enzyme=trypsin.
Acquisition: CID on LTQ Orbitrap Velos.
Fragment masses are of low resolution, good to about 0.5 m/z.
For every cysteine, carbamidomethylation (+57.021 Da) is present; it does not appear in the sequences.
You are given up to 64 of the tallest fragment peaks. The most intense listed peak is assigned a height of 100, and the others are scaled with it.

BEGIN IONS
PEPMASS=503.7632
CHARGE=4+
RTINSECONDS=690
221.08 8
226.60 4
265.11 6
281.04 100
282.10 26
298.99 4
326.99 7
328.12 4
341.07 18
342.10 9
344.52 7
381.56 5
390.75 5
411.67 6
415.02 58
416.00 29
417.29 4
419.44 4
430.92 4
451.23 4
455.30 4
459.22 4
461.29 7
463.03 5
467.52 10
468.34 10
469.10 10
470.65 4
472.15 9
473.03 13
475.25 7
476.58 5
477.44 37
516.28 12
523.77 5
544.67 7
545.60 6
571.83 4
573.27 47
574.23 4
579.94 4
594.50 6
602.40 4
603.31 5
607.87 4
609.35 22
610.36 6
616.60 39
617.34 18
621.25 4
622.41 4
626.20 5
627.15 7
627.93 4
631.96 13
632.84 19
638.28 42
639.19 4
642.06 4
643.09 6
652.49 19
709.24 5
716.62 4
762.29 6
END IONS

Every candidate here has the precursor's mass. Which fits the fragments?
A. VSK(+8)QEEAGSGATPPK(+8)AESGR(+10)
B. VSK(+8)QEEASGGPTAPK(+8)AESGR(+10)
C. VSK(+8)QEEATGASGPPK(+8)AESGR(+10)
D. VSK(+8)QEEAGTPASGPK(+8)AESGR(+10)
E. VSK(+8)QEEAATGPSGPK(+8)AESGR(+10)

Candidate B: VSK(+8)QEEASGGPTAPK(+8)AESGR(+10). b and y ions with a match: 21 for A, 23 for B, 17 for C, 18 for D and 17 for E.

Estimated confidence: 99%
Explained peaks: {"y10^2+": 516.28, "y12^2+ +GG": 573.27, "y13^2+ +S": 616.60, "y14^2+ +A": 652.49, "y18^3+": 609.35, "y19^3+ +S": 638.28, "b4": 451.23, "b6 +EE": 709.24}